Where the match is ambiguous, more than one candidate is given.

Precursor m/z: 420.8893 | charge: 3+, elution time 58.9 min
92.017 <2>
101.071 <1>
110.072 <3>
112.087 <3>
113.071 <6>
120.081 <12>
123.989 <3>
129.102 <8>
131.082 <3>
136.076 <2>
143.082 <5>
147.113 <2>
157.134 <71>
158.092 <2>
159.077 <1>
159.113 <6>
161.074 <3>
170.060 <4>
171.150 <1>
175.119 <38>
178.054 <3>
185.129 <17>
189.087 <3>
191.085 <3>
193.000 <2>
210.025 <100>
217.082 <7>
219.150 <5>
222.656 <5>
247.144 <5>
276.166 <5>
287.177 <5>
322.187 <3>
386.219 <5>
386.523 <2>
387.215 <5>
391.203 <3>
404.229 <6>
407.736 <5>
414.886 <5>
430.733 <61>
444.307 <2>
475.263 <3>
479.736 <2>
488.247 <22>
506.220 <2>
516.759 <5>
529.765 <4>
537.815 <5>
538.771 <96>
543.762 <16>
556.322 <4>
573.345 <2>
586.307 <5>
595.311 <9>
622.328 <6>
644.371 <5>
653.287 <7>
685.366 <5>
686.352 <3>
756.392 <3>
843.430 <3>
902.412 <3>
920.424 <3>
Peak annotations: 112.09 = Imm-R-NH3; 131.08 = SA-CO internal; 157.13 = a2; 158.09 = y1-NH3; 159.08 = SA internal; 175.12 = y1; 185.13 = b2; 189.09 = TD-CO internal; 217.08 = TD internal; 222.66 = y3^2; 287.18 = y4^2; 387.22 = y6^2; 414.89 = precursor-H2O^3; 430.73 = y7^2; 444.31 = y3; 479.74 = y8-NH3^2; 488.25 = y8^2; 529.77 = y9-H2O^2; 538.77 = y9^2; 556.32 = y4-NH3; 573.35 = y4; 586.31 = y10-H2O^2; 595.31 = y10^2; 685.37 = y5-NH3; 843.43 = y7-NH3
Proposed peptide: ALTDSAEELRR
Estimated confidence: near certain, 99%
Competing matches: none
Chemical formula: C51H89N17O20
Bond coverage: 8 of 10
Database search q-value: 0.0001
Neutral mass: 1259.646 Da

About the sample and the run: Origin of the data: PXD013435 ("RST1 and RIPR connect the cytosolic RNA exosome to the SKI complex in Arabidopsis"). The sample derives from Arabidopsis thaliana. Flower buds lysed in Tris/NaCl/Triton buffer; anti-GFP (or anti-HA control) magnetic microbead IP on MACS columns; on-bead elution, trypsin digestion; nanoLC-MS/MS on EASY-nLC 1000 with Q Exactive Plus. Protease for the digest: trypsin.